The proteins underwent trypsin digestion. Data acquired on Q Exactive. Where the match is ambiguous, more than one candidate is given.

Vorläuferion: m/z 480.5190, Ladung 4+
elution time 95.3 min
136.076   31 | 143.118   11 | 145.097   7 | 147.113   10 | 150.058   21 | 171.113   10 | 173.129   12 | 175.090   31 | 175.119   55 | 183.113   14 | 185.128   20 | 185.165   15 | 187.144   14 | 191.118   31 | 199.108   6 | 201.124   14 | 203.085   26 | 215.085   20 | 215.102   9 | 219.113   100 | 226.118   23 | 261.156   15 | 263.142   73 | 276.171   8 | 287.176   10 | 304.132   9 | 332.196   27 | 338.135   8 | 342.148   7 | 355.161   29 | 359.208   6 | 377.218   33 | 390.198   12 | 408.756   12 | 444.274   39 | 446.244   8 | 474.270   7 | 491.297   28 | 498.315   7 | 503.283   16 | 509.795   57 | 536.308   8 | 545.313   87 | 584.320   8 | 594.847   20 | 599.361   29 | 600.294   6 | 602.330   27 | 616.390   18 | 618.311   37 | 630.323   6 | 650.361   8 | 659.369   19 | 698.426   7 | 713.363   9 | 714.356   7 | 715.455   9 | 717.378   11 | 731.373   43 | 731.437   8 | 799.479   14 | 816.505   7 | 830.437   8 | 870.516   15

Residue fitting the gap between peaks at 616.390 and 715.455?
A residue mass of 99.068, that of valine (V), matches the observed gap of 99.065.

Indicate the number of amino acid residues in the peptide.
Its length is 17 residues.

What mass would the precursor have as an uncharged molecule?
It comes to 1918.047 Da, via (m/z − 1.00728) × 4.

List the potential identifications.
KFTPQEVAMATVTALRR [firm, 99%]

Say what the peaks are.
143.118	internal VA-CO
171.113	internal VA
173.129	internal TV-CO
175.090	internal AM-CO
175.119	y1
183.113	internal TV-H2O
185.128	internal AL
199.108	internal TP
201.124	internal TV
203.085	internal AM
226.118	internal PQ
276.171	b2
304.132	internal MAT
355.161	internal PQE
359.208	b3-H2O
377.218	b3
408.756	y7^2
444.274	y8^2
474.270	b4
498.315	y4-NH3
509.795	y9^2
536.308	y10-H2O^2
545.313	y10^2
584.320	b5-H2O
594.847	y11^2
599.361	y5-NH3
602.330	b5
616.390	y5
650.361	y12-H2O^2
659.369	y12^2
698.426	y6-NH3
713.363	b6-H2O
715.455	y6
731.373	b6
799.479	y7-NH3
816.505	y7
830.437	b7
870.516	y8-NH3

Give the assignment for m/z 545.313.
m/z 545.313, ion y10^2, the last 10 residues (AMATVTALRR), charge 2+.

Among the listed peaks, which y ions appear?
y1, y5, y6, y7, y8, y9, y10, y11 and y12.